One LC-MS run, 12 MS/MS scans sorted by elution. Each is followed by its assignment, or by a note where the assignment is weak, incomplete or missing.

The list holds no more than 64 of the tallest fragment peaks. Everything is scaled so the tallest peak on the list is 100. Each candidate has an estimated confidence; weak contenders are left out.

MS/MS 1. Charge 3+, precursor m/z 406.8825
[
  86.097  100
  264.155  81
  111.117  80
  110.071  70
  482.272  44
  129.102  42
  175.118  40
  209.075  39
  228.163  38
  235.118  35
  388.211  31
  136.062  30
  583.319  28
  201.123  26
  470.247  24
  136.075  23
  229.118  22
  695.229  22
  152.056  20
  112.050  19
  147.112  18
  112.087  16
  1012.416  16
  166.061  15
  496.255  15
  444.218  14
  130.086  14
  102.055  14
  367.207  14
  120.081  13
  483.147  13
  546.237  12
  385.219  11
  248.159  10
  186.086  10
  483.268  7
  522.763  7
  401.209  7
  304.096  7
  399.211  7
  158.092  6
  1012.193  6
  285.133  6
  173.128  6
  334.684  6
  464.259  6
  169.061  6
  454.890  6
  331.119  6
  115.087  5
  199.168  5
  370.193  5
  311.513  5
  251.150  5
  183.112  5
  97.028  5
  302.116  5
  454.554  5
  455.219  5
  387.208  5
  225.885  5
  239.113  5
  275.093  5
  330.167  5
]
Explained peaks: y1 +R at 175.118, y3 +PE at 401.209, y6++ +ARF at 388.211, y8++ +SE at 496.255, b3++ +ARS at 158.092, b4 +E at 444.218, b9++ at 522.763, immonium E at 102.055, immonium R-NH3 at 112.087, immonium F at 120.081
Putative peptide: ARSEARFPER (prob. 90%)
Explained intensity: 14%
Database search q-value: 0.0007

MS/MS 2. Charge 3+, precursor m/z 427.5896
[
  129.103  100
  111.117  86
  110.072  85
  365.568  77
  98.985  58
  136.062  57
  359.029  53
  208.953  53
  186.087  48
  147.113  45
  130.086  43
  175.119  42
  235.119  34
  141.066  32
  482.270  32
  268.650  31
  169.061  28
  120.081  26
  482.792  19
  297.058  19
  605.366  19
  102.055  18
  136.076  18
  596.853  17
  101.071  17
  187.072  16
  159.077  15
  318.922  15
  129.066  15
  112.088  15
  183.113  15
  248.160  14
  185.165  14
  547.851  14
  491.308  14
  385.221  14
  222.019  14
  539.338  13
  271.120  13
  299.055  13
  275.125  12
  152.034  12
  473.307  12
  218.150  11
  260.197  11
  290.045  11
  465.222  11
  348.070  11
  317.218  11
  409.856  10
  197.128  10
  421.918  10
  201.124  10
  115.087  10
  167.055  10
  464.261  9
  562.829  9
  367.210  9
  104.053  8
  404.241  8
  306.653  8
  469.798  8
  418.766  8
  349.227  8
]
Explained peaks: y1 +R at 175.119, y6++ at 349.227, y8++ +QR at 491.308, y9++ +L at 547.851, y9+++ at 365.568, y10++ +D at 605.366, b2 +AD at 187.072, y7-NH3++ at 418.766, y8-NH3++ at 482.792, y9-NH3++ at 539.338, y10-NH3++ at 596.853, b2-H2O at 169.061, a2 at 159.077, prec-NH3+++ at 421.918, immonium Q at 101.071, immonium R-NH3 at 112.088
Putative peptide: ADLQRPLVGRR (prob. 90%)
Explained intensity: 22%
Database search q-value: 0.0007

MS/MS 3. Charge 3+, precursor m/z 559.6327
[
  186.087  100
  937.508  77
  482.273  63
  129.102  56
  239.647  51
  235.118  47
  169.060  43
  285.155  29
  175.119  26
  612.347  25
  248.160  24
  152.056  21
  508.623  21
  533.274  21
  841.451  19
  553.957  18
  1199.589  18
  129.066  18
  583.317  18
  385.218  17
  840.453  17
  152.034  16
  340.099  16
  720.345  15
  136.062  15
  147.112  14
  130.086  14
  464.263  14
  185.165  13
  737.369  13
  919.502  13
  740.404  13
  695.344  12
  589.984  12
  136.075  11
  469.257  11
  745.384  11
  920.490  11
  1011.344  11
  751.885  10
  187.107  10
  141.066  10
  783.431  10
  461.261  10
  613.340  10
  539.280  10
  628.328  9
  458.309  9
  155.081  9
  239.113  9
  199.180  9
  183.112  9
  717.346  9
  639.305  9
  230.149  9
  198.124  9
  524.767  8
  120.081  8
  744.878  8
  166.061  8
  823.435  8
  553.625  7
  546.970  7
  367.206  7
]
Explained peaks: y1 +R at 175.119, y3++ +FR at 239.647, y6 +GSD at 737.369, y9++ +QTV at 533.274, b5 at 612.347, b6 +Q at 740.404, b7 +T at 841.451, b11 at 1199.589, b13++ +FR at 751.885, y3-NH3 at 461.261, y6-NH3 at 720.345, y12-NH3++ at 717.346, b7-H2O at 823.435, a2 at 199.180, prec-H2O+++ at 553.625, prec-NH3+++ at 553.957, immonium F at 120.081
Putative peptide: LIRNDQTVGSDFRR (prob. 90%)
Explained intensity: 24%
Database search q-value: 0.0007

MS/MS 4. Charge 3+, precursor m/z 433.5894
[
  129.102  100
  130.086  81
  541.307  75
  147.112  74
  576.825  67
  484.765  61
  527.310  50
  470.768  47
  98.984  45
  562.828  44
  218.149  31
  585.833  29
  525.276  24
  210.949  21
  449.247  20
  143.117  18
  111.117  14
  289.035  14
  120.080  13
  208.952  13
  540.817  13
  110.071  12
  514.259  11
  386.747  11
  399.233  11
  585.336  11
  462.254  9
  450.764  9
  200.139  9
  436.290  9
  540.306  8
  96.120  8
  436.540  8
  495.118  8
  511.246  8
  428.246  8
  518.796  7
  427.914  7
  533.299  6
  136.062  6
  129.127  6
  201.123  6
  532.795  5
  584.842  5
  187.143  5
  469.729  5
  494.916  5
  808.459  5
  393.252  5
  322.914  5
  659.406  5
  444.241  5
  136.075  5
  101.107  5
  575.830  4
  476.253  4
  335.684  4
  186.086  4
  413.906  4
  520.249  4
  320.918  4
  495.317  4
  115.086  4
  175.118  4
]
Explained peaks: y1 +K at 147.112, y2 +A at 218.149, y7++ at 393.252, y8++ +D at 450.764, b3 +RLE at 399.233, b4 +D at 514.259, b5++ +R at 335.684, b7++ +LN at 449.247, b8++ +A at 484.765, b9++ +L at 541.307, b10++ +A at 576.825, y1-H2O at 129.102, y1-NH3 at 130.086, y2-H2O at 200.139, y2-NH3 at 201.123, y10-H2O++ at 562.828, b8-NH3++ at 476.253, b9-NH3++ at 532.795, prec-NH3+++ at 427.914, NA internal at 186.086, immonium K at 101.107, prec-NH3+++ isotope at 428.246, b9-NH3++ isotope at 533.299
Putative peptide: RLEDRLNALAK (prob. 99%)
Explained intensity: 57%
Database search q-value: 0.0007

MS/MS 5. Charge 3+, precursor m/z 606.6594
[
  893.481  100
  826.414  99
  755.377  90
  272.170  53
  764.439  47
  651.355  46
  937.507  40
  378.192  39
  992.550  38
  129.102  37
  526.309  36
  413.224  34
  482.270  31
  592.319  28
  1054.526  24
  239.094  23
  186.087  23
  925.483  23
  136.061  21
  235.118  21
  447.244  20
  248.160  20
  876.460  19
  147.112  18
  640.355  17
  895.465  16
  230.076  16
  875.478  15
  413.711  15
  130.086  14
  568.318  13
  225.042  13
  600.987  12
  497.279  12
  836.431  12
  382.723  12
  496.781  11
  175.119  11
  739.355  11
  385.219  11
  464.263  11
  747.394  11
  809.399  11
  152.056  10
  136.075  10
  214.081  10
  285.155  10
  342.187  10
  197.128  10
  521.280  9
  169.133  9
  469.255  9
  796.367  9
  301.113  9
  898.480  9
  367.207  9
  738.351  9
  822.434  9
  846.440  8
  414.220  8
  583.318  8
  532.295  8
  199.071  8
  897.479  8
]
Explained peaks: y1 +K at 147.112, y5 at 651.355, y6 +I at 764.439, y6++ at 382.723, y7 +E at 893.481, y7++ at 447.244, y8 +V at 992.550, y8++ at 496.781, y9++ +A at 532.295, b3 +RGQ at 342.187, b4 +A at 413.224, b5 +L at 526.309, b6 +N at 640.355, b7 +D at 755.377, b7++ at 378.192, b8 +A at 826.414, b8++ at 413.711, b9 +V at 925.483, b10 +E at 1054.526, b15++ at 836.431, y1-H2O at 129.102, y1-NH3 at 130.086, y7-H2O at 875.478, y7-NH3 at 876.460, y15-H2O++ at 822.434, b7-NH3 at 738.351, prec-NH3+++ at 600.987, GQ internal at 186.087, ND internal at 230.076, NDA internal at 301.113, immonium Y at 136.075, y8++ isotope at 497.279
Putative peptide: RGQALNDAVEIYRGQK (prob. 99%)
Explained intensity: 65%
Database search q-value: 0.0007

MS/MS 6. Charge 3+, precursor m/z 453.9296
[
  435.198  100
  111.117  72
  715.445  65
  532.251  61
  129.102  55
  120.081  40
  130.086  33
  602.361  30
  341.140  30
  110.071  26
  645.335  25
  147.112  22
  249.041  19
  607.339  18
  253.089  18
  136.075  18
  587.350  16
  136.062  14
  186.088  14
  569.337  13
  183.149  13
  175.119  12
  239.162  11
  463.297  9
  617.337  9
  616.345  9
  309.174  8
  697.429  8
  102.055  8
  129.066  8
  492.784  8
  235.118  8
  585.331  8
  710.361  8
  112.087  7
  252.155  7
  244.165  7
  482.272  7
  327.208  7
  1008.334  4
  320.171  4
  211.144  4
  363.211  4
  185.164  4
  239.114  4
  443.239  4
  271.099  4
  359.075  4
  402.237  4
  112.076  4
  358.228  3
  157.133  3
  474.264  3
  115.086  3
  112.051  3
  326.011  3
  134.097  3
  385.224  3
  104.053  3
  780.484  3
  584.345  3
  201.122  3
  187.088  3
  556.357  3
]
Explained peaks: y1 +K at 147.112, y5 at 602.361, y6 +L at 715.445, y6++ at 358.228, y8++ +PI at 463.297, b2 +RY at 320.171, b3 +D at 435.198, b4 +P at 532.251, b5 +I at 645.335, b10++ at 607.339, y1-H2O at 129.102, y1-NH3 at 130.086, y5-H2O at 584.345, y5-NH3 at 585.331, y6-H2O at 697.429, a5 at 617.337, PI-CO internal at 183.149, PI internal at 211.144, immonium R-NH3 at 112.087, immonium Y at 136.075
Putative peptide: RYDPILARLDK (prob. 99%)
Explained intensity: 53%
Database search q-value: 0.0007

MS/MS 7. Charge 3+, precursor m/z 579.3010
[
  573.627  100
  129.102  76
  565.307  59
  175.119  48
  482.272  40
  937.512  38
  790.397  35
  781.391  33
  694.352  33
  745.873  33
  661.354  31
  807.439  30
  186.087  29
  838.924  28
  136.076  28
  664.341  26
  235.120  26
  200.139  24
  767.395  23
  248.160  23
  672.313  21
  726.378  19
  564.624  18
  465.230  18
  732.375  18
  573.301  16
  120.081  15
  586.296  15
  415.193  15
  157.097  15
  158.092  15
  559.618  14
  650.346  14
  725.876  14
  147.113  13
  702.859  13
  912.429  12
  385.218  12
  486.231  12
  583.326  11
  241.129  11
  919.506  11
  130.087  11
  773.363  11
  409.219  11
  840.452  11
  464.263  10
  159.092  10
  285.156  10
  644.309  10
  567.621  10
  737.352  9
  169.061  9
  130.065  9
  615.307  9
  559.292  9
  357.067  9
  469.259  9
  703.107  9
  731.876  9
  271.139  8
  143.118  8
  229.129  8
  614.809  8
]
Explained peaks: y1 +R at 175.119, y3 +YA at 409.219, y5 +GV at 565.307, y6 +E at 694.352, y7 +L at 807.439, y8++ +R at 482.272, y11++ +AWT at 661.354, y12++ +E at 725.876, y13++ +E at 790.397, b3 +REE at 415.193, b4 +A at 486.231, b5 +W at 672.313, b6 +T at 773.363, b7++ +R at 465.230, b9++ +LE at 586.296, b10++ +G at 614.809, b11++ +V at 664.341, b12++ +Y at 745.873, b13++ +A at 781.391, y1-NH3 at 158.092, y2-NH3 at 229.129, b7-NH3 at 912.429, prec-H2O+++ at 573.301, prec-NH3+++ at 573.627, GV-CO internal at 129.102, GV internal at 157.097, immonium Y at 136.076, immonium W at 159.092, b10++ isotope at 615.307, y12++ isotope at 726.378
Putative peptide: REEAWTRLEGVYAR (prob. 99%)
Explained intensity: 62%
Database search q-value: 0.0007

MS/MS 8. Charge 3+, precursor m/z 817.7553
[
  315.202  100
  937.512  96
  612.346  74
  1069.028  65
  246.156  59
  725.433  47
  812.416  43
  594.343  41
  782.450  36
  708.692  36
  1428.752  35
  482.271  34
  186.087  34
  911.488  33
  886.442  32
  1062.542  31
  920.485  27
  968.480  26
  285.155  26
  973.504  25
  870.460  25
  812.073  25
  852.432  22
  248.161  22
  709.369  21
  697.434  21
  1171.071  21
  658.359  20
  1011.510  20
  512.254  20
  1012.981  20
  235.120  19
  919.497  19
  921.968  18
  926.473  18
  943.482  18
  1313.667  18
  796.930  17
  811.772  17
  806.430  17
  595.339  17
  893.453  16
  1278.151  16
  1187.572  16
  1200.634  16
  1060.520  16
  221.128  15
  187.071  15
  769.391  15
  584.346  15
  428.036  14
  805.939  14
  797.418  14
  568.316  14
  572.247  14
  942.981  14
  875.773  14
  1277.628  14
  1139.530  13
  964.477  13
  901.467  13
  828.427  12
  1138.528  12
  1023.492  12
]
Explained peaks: y3 +PAK at 315.202, y8 at 886.442, y9 +H at 1023.492, y9++ at 512.254, y10 +D at 1138.528, b9 at 973.504, b11 +LN at 1200.634, b13 +ID at 1428.752, b16++ +HGY at 893.453, b17++ +V at 942.981, b18++ +H at 1011.510, b19++ +D at 1069.028, b19-NH3++ at 1060.520, prec-NH3+++ at 812.073, b17++ isotope at 943.482, y10 isotope at 1139.530
Putative peptide: AVFLDRDGVLNIDHGYVHDPAK (prob. 90%)
Explained intensity: 27%
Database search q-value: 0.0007

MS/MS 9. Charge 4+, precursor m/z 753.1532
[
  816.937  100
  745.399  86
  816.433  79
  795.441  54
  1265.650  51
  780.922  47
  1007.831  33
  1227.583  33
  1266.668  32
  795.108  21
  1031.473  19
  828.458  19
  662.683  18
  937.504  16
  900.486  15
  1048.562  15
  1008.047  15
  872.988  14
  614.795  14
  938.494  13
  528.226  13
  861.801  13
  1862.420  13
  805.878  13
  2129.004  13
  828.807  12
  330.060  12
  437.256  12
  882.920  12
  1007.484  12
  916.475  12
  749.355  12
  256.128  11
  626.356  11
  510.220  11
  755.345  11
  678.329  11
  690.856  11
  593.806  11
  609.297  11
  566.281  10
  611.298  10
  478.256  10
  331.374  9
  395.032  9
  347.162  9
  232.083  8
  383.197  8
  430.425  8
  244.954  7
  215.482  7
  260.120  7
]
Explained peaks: y3 +YVR at 437.256, y13++ at 745.399, y14++ +A at 780.922, y15++ +A at 816.433, y16++ +I at 872.988, y23+++ at 795.108, y25+++ +TV at 861.801, b5 at 528.226, b13 at 1265.650, b5-H2O at 510.220, b6-H2O at 609.297, y23+++ isotope at 795.441, y15++ isotope at 816.937
Putative peptide: [Gln->pyro-Glu]-QTVDTVARPVSGAIAAPGRWTGLGLDYVR (prob. 90%)
Explained intensity: 50%
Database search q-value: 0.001

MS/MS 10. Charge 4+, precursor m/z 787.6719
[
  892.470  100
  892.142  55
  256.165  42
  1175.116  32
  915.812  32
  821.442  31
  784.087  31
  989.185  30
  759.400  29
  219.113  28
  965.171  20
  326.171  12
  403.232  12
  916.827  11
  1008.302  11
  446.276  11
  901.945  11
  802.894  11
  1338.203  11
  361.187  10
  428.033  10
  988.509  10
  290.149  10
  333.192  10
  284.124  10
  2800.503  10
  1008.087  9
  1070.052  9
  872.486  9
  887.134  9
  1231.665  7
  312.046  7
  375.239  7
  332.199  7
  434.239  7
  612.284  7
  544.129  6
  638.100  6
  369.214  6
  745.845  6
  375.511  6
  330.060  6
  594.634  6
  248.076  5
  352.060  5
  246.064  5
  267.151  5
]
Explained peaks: y2 +WK at 333.192, y3 +T at 434.239, y6 +PEV at 759.400, y7 +L at 872.486, y20++ at 1175.116, y21++ +L at 1231.665, y21+++ at 821.442, y23+++ +PD at 892.142, y24+++ +A at 915.812, y26+++ +AF at 988.509, b3 +ALA at 256.165, b4 +F at 403.232, a4 at 375.239, APD internal at 284.124, AFA internal at 290.149, PDL internal at 326.171, LAF internal at 332.199, y23+++ isotope at 892.470
Putative peptide: ALAFAPDLPNAWRKPEGQDVVLPEVTWK (prob. 90%)
Explained intensity: 58%
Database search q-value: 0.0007

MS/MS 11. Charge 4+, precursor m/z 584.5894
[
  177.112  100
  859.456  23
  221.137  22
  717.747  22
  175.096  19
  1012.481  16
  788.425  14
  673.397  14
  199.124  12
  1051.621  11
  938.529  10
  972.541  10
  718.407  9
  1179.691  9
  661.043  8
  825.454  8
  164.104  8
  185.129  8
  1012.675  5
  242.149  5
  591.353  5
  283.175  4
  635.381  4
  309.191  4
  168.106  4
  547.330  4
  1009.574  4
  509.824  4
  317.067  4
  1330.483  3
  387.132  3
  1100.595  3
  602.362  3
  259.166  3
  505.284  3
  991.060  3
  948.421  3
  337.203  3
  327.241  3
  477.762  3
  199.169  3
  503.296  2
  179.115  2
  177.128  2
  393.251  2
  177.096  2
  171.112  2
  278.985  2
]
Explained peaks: y4 at 503.296, y5 +V at 602.362, y6 +A at 673.397, y6++ at 337.203, y7 +D at 788.425, y8 +A at 859.456, y9 +I at 972.541, y10 +Q at 1100.595, y18++ at 991.060, y18+++ at 661.043, y20+++ +GI at 717.747, b2 +AI at 185.129, b3 +G at 242.149, b10 at 1009.574, b10++ at 505.284
Putative peptide: AIGIAANRLELLQIADAVAREK (prob. 99%)
Explained intensity: 30%
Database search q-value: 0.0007

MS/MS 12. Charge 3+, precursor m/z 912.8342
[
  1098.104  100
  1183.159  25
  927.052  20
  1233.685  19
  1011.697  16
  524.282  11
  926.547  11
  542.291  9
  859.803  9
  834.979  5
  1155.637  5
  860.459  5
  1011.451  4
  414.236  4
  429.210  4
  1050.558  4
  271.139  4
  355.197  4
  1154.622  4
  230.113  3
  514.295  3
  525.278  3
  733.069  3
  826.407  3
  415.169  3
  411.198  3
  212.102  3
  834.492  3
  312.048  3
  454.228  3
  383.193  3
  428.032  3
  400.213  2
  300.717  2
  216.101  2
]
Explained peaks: y16++ at 834.492, y18++ +AL at 926.547, y21++ +PMD at 1098.104, y23++ +GL at 1183.159, y24++ +T at 1233.685, b3 +AAQ at 271.139, b5 +TG at 429.210, b6 +L at 542.291, b5-H2O at 411.198, b6-H2O at 524.282, QT-H2O internal at 212.102, QT internal at 230.113, y18++ isotope at 927.052
Putative peptide: AAQTGLPMDALVLSSPAFGLSALPRPR (prob. 60%); alternatively anything else (prob. 40%)

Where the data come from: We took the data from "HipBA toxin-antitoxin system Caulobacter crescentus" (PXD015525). In terms of species, the sample is from Caulobacter vibrioides NA1000. Recorded for this sample: strain: NA1000; material: cells; genotype: wild type; time: exponential phase; medium: PYE; extract: SCX fraction, IMAC phosphopeptide enrichment. Protease: trypsin. Recorded with HCD fragmentation (instrument: Q Exactive).